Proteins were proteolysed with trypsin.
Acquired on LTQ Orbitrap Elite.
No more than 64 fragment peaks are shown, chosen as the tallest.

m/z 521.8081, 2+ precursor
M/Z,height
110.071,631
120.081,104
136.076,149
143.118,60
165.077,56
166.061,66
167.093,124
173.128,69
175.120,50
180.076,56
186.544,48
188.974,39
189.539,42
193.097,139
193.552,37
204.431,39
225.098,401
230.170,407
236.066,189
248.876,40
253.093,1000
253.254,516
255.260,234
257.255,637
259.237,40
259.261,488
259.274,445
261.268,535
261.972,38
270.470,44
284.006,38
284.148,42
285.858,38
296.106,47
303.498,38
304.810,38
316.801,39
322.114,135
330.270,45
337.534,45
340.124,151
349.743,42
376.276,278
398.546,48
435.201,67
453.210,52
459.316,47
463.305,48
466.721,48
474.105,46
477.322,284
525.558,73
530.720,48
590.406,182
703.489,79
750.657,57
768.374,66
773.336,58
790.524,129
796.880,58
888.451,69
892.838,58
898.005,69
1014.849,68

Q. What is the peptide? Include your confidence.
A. {"DHSLLTK[+229.1629]": 0.99}

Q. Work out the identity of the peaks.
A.
110.071: imm(H)
225.098: a2
230.170: cleaved tag
253.093: b2
322.114: b3-H2O
340.124: b3
376.276: y1
435.201: b4-H2O
453.210: b4
459.316: y2-H2O
477.322: y2
590.406: y3
703.489: y4
790.524: y5

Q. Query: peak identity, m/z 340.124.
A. The ion b3 gives the peak at m/z 340.124; it corresponds to the first 3 residues (DHS), charge 1+.

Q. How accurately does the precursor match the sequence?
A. The deviation from the calculated m/z of 521.8084 is -0.5 ppm.